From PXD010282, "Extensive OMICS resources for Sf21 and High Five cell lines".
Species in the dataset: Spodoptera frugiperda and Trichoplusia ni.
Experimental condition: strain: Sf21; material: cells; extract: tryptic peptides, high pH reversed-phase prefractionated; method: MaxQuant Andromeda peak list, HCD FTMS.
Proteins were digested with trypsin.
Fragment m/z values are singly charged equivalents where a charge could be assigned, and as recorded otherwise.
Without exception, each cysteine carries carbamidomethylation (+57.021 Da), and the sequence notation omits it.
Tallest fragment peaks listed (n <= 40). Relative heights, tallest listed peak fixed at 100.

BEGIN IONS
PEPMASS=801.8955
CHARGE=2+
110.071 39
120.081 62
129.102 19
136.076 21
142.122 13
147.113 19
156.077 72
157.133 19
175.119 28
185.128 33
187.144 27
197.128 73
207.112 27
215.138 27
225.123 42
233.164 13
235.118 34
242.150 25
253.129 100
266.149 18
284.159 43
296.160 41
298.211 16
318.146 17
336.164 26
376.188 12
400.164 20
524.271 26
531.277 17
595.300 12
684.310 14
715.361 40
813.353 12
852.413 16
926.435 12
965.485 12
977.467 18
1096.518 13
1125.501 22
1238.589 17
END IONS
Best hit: LTSFLDLENAVM(+15.99)PH [almost certain]
Chemical formula: C71H111N17O23S
Monoisotopic mass: 1601.7759 Da
Share of listed intensity explained: 54%
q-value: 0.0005
Order not shown by the fragments: L1-T2, S3-D6, N9-V11
Labelled peaks: 253.129 is y2 | 197.128 is b2-H2O | 156.077 is y1 | 120.081 is immonium F | 284.159 is b3-H2O | 110.071 is immonium H | 235.118 is y2-H2O | 215.138 is b2 | 187.144 is a2 | 336.164 is y3-CH4SO | 400.164 is y3 | 977.467 is y9-CH4SO | 318.146 is int(AVM(+15.99)) | 684.310 is y6 | 813.353 is y7 | 376.188 is int(FLD) | 926.435 is y8